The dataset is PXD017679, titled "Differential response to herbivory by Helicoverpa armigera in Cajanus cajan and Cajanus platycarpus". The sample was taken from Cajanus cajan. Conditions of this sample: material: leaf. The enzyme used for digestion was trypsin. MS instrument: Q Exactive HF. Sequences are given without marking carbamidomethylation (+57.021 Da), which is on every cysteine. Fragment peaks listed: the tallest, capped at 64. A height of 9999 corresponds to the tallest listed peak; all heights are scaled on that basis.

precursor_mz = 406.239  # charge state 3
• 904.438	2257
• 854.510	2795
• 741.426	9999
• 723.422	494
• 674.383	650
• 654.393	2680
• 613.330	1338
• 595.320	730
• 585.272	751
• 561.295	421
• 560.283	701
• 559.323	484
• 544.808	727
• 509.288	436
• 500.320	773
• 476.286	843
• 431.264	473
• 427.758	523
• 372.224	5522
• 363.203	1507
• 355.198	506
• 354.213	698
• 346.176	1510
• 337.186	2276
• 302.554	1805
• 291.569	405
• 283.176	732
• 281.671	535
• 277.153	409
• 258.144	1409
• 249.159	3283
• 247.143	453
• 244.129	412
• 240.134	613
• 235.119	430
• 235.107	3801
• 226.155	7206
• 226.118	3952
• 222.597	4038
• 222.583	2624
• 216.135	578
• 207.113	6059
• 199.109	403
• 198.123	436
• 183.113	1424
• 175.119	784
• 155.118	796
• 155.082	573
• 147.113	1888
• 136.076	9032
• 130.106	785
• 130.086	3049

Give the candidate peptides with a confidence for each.
KAYISGPKPQK 99%

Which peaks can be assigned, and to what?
{"y1-NH3": 130.086, "immonium Y": 136.076, "y1": 147.113, "internal GP": 155.082, "b2-NH3": 183.113, "internal PQ-CO": 198.123, "internal AY-CO": 207.113, "internal PQ": 226.118, "internal PK": 226.155, "internal AY": 235.107, "internal YI-CO": 249.159, "y2-NH3": 258.144, "internal YI": 277.153, "internal GPK": 283.176, "b3-NH3": 346.176, "y3-H2O": 354.213, "y3-NH3": 355.198, "b3": 363.203, "y3": 372.224, "y8^2+": 427.758, "b4": 476.286, "y4": 500.320, "y9^2+": 509.288, "y10^2+": 544.808, "y6": 654.393, "y7": 741.426, "y8": 854.510}

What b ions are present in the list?
b3 and b4.

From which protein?
Inactive purple acid phosphatase 29 (KK1_038952, A0A151RB47), residues 248 to 258.

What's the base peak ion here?
Assignment for m/z 741.426: y7, i.e. the last 7 residues (SGPKPQK), charge 1+.